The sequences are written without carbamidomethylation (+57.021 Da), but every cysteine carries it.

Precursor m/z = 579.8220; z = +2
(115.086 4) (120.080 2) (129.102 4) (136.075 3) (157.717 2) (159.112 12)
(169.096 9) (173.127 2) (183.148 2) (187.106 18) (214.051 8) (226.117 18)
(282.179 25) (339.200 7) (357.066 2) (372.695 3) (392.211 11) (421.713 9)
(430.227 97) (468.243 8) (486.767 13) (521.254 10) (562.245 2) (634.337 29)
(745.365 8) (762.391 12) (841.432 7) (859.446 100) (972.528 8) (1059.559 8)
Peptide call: VSLPQLETGSK
ID confidence: 0.99
Modified residues: none; Theoretical neutral mass: 1157.6292 Da; Cleavages seen: 7 of 10; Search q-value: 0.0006; Protein match: Vitellogenin (AWC38_SpisGene2954, A0A2B4SSW5); Position in protein: 730-740; Species: Stylophora pistillata; Order not shown by the fragments: T8-K11
Annotated peaks: 392.211 [y4], 521.254 [y5], 634.337 [y6], 762.391 [y7], 859.446 [y8], 430.227 [y8²⁺], 972.528 [y9], 486.767 [y9²⁺], 1059.559 [y10], 187.106 [b2], 129.102 [y1-H2O], 745.365 [y7-NH3], 372.695 [y7-H2O²⁺], 841.432 [y8-H2O], 421.713 [y8-NH3²⁺], 169.096 [b2-H2O], 282.179 [b3-H2O], 159.112 [a2], 226.117 [int. PQ], 339.200 [int. LPQ], 468.243 [int. PQLE]

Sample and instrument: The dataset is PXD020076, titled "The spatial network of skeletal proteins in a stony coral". Sample source (organism): Stylophora pistillata. Bleached skeletal powder cross-linked with BS3 (5 or 10 mM), decalcified in 0.5 M EDTA into soluble and insoluble fractions, SDS-PAGE stacked, in-gel trypsin digestion; C18 reversed-phase LC-MS/MS on Q Exactive HF, cross-link search. Recorded for this sample: material: skeleton (cleaned skeletal powder); treatment: BS3 cross-linking; extract: EDTA-soluble skeletal organic matrix. Proteolysis: trypsin. Mass spectrometer used: Q Exactive HF.